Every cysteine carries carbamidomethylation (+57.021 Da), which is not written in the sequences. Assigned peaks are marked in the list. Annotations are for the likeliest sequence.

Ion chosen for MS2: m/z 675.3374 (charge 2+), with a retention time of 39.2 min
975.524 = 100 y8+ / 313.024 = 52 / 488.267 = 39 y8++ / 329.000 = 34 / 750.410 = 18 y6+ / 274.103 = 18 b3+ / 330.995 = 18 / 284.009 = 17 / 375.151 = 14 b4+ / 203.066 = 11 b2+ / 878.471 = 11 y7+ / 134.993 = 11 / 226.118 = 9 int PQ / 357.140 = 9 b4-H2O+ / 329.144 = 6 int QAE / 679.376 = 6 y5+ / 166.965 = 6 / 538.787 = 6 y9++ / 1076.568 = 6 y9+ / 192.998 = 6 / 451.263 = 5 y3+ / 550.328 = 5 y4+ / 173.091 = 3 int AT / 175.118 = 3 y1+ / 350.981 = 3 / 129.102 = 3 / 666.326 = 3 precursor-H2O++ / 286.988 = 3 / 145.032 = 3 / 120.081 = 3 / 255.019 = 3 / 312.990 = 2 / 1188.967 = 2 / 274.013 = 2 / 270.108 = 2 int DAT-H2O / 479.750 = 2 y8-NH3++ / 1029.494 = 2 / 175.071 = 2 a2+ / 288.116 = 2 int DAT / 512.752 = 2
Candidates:
#1 SDATPQAEVYLR (prob. 99%)
Modifications: none
Theoretical neutral mass: 1348.6623 Da
Precursor mass error: -1.5 ppm
Protein match: TBC1 domain family member 7 (TBC1D7, Q9P0N9)
Location: 99-110

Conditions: Sample species: Homo sapiens. The spectra were recorded with HCD fragmentation.